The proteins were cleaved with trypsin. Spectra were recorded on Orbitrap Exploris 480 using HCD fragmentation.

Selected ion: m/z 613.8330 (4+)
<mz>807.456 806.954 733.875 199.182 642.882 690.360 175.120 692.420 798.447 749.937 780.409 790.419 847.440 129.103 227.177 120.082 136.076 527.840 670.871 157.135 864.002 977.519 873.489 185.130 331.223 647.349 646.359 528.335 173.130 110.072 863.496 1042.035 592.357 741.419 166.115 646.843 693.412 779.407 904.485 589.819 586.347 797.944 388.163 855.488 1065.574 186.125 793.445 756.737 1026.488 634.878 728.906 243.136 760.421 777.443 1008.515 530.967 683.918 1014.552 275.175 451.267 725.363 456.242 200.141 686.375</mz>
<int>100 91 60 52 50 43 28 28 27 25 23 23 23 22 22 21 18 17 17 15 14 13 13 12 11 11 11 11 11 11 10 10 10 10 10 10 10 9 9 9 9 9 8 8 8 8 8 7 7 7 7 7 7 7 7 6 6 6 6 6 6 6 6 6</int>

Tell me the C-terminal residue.
Arginine, symbol R.

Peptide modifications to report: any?
Modifications to report: none.

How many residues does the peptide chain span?
22 residues long.

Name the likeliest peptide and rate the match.
IAGKEFINLSSNNYLGLATDRR
Match confidence: firm

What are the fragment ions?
[(175.120, "y1"), (331.223, "y2"), (166.115, "y2 2+"), (451.267, "y8 2+"), (589.819, "y10 2+"), (646.843, "y11 2+"), (690.360, "y12 2+"), (733.875, "y13 2+"), (790.419, "y14 2+"), (847.440, "y15 2+"), (977.519, "y17 2+"), (1042.035, "y18 2+"), (756.737, "y20 3+"), (780.409, "y21 3+"), (185.130, "b2"), (646.359, "b6"), (873.489, "b8"), (725.363, "y13-NH3 2+"), (855.488, "b8-H2O"), (157.135, "a2"), (120.082, "Imm-F"), (136.076, "Imm-Y"), (647.349, "y11 2+ isotope")]

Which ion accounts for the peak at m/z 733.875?
The signal at m/z 733.875 corresponds to y13 2+, namely the last 13 residues (SSNNYLGLATDRR), charge 2+.

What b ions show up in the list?
b2, b6 and b8.

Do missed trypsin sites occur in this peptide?
2, namely after K4 and R21.

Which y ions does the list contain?
y1, y2, y8, y10, y11, y12, y13, y14, y15, y17, y18, y20 and y21.